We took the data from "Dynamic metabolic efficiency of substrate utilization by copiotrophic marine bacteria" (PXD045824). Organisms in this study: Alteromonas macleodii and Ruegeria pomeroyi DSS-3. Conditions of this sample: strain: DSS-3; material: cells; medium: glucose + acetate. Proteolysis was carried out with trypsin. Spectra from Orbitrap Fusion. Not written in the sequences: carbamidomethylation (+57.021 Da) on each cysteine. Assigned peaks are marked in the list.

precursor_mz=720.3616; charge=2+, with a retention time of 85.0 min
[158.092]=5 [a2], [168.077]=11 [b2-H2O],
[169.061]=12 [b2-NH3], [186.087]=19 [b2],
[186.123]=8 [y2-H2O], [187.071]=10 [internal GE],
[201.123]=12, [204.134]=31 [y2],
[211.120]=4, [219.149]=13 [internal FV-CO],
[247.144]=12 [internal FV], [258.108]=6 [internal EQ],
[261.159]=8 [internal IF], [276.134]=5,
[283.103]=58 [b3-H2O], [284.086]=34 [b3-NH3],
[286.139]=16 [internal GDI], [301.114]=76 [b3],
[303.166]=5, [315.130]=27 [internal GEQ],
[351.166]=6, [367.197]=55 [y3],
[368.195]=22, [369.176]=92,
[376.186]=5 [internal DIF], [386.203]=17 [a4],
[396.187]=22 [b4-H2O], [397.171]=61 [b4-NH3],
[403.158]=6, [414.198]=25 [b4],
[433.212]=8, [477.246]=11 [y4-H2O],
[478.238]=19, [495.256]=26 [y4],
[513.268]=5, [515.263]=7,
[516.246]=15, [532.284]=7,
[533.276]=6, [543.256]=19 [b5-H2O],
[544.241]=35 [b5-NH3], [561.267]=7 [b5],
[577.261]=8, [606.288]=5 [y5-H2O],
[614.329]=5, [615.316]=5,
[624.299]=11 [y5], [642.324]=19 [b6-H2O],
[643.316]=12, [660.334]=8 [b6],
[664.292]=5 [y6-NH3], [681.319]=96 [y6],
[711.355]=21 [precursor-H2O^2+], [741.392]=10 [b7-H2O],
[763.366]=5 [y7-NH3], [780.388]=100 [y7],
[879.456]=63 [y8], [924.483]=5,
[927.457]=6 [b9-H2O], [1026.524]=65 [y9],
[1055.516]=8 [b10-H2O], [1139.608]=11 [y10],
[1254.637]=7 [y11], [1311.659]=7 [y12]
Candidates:
- QGDIFVVGEQYGK	high, 99%
Molecular formula: C65H98N16O21
Monoisotopic mass: 1438.7092 Da
Error: -0.4 ppm
Cleavages seen: 11 of 12
Measured neutral mass: 1438.709 Da
Order not shown by the fragments: G12-K13